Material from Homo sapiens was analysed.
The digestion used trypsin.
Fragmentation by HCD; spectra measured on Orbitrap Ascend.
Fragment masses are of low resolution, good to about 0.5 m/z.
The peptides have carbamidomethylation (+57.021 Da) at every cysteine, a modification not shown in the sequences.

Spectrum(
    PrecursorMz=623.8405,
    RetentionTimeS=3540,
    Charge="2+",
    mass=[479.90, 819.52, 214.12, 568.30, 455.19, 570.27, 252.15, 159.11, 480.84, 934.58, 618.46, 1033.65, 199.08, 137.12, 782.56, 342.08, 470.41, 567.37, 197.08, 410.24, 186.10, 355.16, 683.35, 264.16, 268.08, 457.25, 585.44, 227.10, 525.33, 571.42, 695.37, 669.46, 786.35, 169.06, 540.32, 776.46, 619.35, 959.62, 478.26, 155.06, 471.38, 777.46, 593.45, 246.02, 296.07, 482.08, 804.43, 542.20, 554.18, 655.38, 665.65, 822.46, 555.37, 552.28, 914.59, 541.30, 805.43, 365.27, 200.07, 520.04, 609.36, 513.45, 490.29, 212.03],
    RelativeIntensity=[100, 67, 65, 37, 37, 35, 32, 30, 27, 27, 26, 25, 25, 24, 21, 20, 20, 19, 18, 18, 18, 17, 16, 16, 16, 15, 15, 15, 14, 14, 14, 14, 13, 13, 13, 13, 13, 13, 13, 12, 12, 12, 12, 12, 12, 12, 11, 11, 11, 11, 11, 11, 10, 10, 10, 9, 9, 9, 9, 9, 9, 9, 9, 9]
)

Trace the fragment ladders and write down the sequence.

The neutral mass of the precursor (m/z 623.8405, 2+) is 1245.666 Da.

Start at 19.018 (water plus a proton) and follow the y series from the C-terminus:
y? 155.06: +136.04 = residues not identified by this step
y? 252.15: +97.09 = P
y? 365.27: +113.12 = L/I
y? 478.26: +112.99 = L/I
y? 593.45: +115.19 = D
y? 819.52: +226.07 = a gap that fits E + P, or L/I + L/I (order open)
y? 934.58: +115.06 = D
y? 1033.65: +99.07 = V
What is left from the last y ion to MH+: 213.02 = a gap that fits G + R, or N + V (order open)

Here is the b series, read from the N-terminus and starting from a proton (1.007):
b2 214.12: +213.11 = a gap that fits G + R, or N + V (order open)
b? 525.33: +311.21 = residues not identified by this step

Joining the ladders at b 525.33 and y 819.52: 97.17 = P
Joining the ladders at b 525.33 and y 593.45: 128.90 = E

Reading, N- to C-terminus: [213.11 Da]VDPEDLLP[136.04 Da] (unresolved stretches are given as masses). L = Leu or Ile.

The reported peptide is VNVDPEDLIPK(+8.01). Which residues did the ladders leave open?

- VN: calculated 213.111, observed 213.11
- K(+8.01): calculated 136.109, observed 136.04
Whole peptide: calculated 1245.670 Da, measured 1245.666.

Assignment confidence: 0.99
Peak labels: y_1 (155.06), y_2 (252.15), y_3 (365.27), y_4 (478.26), y_5 (593.45), y_7 (819.52), y_8 (934.58), y_9 (1033.65), b_2 (214.12), b_5 (525.33), y_1-H2O (137.12), b_2-NH3 (197.08), b_4-H2O (410.24), a_2 (186.10)